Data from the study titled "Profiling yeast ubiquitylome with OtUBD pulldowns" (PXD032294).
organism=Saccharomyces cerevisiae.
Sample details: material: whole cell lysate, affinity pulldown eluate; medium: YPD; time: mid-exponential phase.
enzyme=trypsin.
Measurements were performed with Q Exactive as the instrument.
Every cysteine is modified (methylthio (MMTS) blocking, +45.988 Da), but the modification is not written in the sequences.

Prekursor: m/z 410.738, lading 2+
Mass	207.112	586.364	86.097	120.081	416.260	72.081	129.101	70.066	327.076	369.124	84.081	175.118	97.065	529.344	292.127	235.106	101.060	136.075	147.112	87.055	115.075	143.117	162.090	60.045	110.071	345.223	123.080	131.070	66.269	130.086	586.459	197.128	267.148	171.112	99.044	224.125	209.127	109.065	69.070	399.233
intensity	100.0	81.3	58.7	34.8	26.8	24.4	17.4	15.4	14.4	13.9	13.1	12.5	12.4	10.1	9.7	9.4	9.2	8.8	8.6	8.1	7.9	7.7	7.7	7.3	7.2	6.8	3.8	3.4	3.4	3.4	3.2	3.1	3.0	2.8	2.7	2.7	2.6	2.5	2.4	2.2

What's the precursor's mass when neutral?
That works out to 819.461 Da: (m/z − 1.00728) × 2.

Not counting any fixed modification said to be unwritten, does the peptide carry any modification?
No modification to report.

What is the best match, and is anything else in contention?
SFGLAGIR [99%]

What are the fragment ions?
175.118 y1; 345.223 y3; 416.260 y4; 529.344 y5; 586.364 y6; 235.106 b2; 292.127 b3; 399.233 y4-NH3; 60.045 a1; 207.112 a2; 143.117 internal GL-CO; 171.112 internal GL; 86.097 imm(L/I); 120.081 imm(F)

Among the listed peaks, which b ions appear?
b2 and b3.

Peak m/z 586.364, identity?
m/z 586.364 is labelled y6, which refers to the last 6 residues (GLAGIR), charge 1+.